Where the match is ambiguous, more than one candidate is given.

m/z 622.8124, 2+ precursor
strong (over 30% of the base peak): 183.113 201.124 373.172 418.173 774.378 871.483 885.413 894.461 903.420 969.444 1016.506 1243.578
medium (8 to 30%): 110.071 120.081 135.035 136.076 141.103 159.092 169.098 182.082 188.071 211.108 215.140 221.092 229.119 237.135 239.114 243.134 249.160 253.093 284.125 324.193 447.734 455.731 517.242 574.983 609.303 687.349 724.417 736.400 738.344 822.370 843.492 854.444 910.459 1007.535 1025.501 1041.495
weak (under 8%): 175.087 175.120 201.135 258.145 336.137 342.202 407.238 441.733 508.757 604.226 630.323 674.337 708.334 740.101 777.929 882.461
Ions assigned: y3 (418.173) | y4 (517.242) | y5 (630.323) | y6 (687.349) | y7 (774.378) | y8 (903.420) | y9 (1016.506) | y9 2+ (508.757) | b2 (229.119) | b3 (342.202) | y8-H2O (885.413) | b2-H2O (211.108) | b3-H2O (324.193) | a2 (201.124) | int IE-CO (215.140) | int VH (237.135) | int IE (243.134) | int HD (253.093) | int SGL (258.145) | int GLVH (407.238) | imm. H (110.071) | imm. F (120.081)
Candidate: EVIESGLVHDF
How sure: high, 99%
Modifications: none | Formula: C56H85N13O19 | Theoretical neutral mass: 1243.6085 Da | Matched intensity: 49% | Cleavages seen: 7 of 10 | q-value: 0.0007 | Precursor neutral mass: 1243.610 Da | Stretches of unproven order: E1-V2, H9-F11

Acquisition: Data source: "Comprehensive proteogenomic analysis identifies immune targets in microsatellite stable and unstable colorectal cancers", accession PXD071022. Source organism: Homo sapiens. Sample details: material: primary tumor tissue (colon); clinical group: colorectal adenocarcinoma; extract: HLA class I peptides (W6/32 immunoprecipitation). These are peptides measured without any protease digest. Recorded on Orbitrap Ascend.